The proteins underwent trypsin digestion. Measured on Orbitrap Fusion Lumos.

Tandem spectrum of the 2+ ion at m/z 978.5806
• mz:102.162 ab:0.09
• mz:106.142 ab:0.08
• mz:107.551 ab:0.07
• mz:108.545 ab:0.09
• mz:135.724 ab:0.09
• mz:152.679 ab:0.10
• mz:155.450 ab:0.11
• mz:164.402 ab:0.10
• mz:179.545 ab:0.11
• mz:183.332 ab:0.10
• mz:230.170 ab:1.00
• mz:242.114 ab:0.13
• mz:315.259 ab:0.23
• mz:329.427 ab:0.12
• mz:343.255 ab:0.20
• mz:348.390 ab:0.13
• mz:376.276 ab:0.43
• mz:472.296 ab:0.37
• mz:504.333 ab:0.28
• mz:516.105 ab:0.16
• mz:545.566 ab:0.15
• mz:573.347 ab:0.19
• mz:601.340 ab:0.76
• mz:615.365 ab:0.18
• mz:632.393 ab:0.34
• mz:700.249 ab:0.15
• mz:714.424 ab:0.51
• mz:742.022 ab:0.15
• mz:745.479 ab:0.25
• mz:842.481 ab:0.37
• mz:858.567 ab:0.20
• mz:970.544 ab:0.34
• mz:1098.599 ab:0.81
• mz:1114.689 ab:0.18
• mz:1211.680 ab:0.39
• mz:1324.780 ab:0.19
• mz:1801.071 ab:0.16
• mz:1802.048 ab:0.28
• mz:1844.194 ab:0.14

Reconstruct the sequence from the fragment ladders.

The precursor at m/z 978.5806 with charge 2+ has a neutral mass of 1955.147 Da.

y ions read from the C-terminal end; the starting point is water plus a proton (19.018):
y1 376.276: +357.258 = K(+229.16)
y2 504.333: +128.057 = Q
y3 632.393: +128.060 = Q
y4 745.479: +113.086 = L/I
y5 858.567: +113.088 = L/I
y7 1114.689: +256.122 = maybe Q + Q
Step from the last y ion to MH+: 841.46 = an unresolved gap

Here is the b series, read from the N-terminus and starting from a proton (1.007):
b1 343.255: +342.248 = L/I with the terminal +229.16
b2 472.296: +129.041 = E
b3 601.340: +129.044 = E
b4 714.424: +113.084 = L/I
b5 842.481: +128.057 = Q
b6 970.544: +128.063 = Q
b7 1098.599: +128.055 = Q
b8 1211.680: +113.081 = L/I
b9 1324.780: +113.100 = L/I
From the last b ion to the whole peptide (MH+ - H2O): 613.36 = an unresolved gap

The peptide that matches is [TMT6plex]-LEEIQQQILQQK[TMT6plex], with a calculated mass of 1955.146 Da. Note that the steps do not separate L from I.

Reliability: 0.99
Fragment matches: 230.170 = tag ion, 1098.599 = b7, 601.340 = b3, 714.424 = b4, 376.276 = y1, 1211.680 = b8, 842.481 = b5, 472.296 = b2, 970.544 = b6, 632.393 = y3, 504.333 = y2, 745.479 = y4, 315.259 = a1, 858.567 = y5, 343.255 = b1, 1324.780 = b9, 573.347 = a3, 1114.689 = y7, 615.365 = y3-NH3